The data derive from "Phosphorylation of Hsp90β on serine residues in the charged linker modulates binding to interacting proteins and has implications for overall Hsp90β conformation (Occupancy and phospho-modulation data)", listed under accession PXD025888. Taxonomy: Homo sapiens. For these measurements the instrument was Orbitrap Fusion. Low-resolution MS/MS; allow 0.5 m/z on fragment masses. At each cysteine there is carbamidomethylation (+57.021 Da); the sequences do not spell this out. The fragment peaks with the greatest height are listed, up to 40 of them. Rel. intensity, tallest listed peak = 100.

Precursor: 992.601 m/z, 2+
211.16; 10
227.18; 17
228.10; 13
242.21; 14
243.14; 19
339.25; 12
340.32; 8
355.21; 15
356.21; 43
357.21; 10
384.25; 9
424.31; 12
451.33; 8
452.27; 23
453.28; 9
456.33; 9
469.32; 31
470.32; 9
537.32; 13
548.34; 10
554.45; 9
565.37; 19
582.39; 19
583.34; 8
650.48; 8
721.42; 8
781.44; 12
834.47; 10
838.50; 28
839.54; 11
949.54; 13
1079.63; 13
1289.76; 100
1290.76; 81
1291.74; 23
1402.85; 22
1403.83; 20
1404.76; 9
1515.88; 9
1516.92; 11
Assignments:
242.21 → y2 +SK[+8.0142]
355.21 → y3 +L
456.33 → y4 +T
781.44 → y7 +PDI
838.50 → y8 +G
1079.63 → y10 +LQ
1289.76 → y12 +PL
1402.85 → y13 +L
1515.88 → y14 +L
356.21 → b3 +LNQ
469.32 → b4 +L
582.39 → b5 +L
949.54 → y9-NH3
211.16 → b2-NH3
339.25 → b3-NH3
451.33 → b4-H2O
452.27 → b4-NH3
565.37 → b5-NH3
554.45 → a5
357.21 → b3 M+1
453.28 → b4-NH3 M+1
470.32 → b4 M+1
583.34 → b5 M+1
839.54 → y8 M+1
1290.76 → y12 M+1
1403.83 → y13 M+1
Matches: {"LNQLLLPLLQGPDITLSK[+8.0142]": "very high"}
Chemical formula: C85[13C]6H158N20[15N]2O26 | Explained intensity: 77% | Protein's organism: Homo sapiens | Neutral mass: 1983.187 Da | Residues the ladder does not order: L1-Q3, P7-L8, L9-Q10, P12-I14, S17-K18